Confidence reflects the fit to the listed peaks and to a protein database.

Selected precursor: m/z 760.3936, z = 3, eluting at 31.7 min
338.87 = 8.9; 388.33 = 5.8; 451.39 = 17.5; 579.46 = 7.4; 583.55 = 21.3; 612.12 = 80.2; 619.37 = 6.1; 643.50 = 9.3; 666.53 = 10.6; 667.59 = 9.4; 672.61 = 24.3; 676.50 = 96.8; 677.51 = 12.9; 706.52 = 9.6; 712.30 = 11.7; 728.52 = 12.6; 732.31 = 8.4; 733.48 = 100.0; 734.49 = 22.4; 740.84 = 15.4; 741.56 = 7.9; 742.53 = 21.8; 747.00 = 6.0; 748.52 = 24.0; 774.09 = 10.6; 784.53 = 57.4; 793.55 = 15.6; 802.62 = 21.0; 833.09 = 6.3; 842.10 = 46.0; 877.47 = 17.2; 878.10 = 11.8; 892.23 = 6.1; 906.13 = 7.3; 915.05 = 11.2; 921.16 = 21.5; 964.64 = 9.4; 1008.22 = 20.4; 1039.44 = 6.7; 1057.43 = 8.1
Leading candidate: YTSSSADSEEGK(tmtpro)GPQK(tmtpro) [99%]
Mods: a TMTpro tag on K12 and a TMTpro tag on K16 | Precursor error: +0.7 ppm | Intensity explained: 83% | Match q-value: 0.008 | Neutral mass: 2278.159 Da | Order not fixed by the main ion series: Y1-T2
Annotated peaks:
y4	733.48
y3	676.50
y6^2	612.12
y9^2	784.53
y10^2	842.10
y14^3	672.61
y4 iso1	734.49
y12^2	921.16
y5^2	583.55
b13^2	802.62
y14^2	1008.22
y1	451.39
y11^2	877.47
b13-H2O^2	793.55
y8^2	740.84
y3 iso1	677.51
b7	712.30
b15^2	915.05
b12^2	774.09
y13^2	964.64
y13^3	643.50
y3^2	338.87
b10	1057.43
y2	579.46
b15-H2O^2	906.13
b10-H2O	1039.44
y10-H2O^2	833.09

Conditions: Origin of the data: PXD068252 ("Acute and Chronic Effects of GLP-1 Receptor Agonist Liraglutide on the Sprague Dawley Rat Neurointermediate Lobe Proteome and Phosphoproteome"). Sample organism: Rattus norvegicus. Trypsin digestion, TMTpro 16-plex labelling, high pH reversed-phase fractionation (20 fractions), optional TiO2/FeNTA phosphopeptide enrichment, nano-LC-MS/MS on Orbitrap Fusion Lumos. Experimental condition: material: neurointermediate lobe of pituitary; strain: Sprague Dawley; fraction: 12. The protease used was trypsin. Tandem mass spectra were obtained on Orbitrap Fusion Lumos by means of CID fragmentation. MS2 resolution: low (0.5 m/z tolerance).